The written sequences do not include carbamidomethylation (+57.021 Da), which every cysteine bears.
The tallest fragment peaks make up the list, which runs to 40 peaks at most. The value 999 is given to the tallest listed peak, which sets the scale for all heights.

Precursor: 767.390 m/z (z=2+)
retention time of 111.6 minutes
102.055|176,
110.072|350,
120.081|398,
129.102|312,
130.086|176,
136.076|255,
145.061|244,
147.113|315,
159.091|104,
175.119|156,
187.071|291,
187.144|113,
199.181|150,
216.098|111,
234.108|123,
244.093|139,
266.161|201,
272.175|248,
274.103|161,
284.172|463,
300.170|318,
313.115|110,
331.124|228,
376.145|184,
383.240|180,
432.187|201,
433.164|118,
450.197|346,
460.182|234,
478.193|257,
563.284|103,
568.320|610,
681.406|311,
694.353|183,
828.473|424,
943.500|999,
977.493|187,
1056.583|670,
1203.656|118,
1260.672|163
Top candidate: SGEGFIDFIGQVHK
Probability correct: 99%
Chemical formula: C70H104N18O21
Monoisotopic mass: 1532.7623 Da
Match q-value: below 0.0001
Residues the ladder does not order: S1-G2, G10-Q11
Peaks accounted for: 147.113: y1 +K, 284.172: y2 +H, 383.240: y3 +V, 568.320: y5 +GQ, 681.406: y6 +I, 828.473: y7 +F, 943.500: y8 +D, 1056.583: y9 +I, 1203.656: y10 +F, 1260.672: y11 +G, 145.061: b2 +SG, 274.103: b3 +E, 331.124: b4 +G, 478.193: b5 +F, 129.102: y1-H2O, 130.086: y1-NH3, 266.161: y2-H2O, 313.115: b4-H2O, 460.182: b5-H2O, 450.197: a5, 187.071: internal GE, 244.093: internal GEG, 102.055: imm E, 110.072: imm H, 120.081: imm F

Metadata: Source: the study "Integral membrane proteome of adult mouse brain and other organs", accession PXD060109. The sample is from Mus musculus. Conditions of this sample: genotype: wild type; material: forebrain; extract: integral membrane fraction (carbonate-extracted); time: adult. The peptides come from proteins digested with trypsin.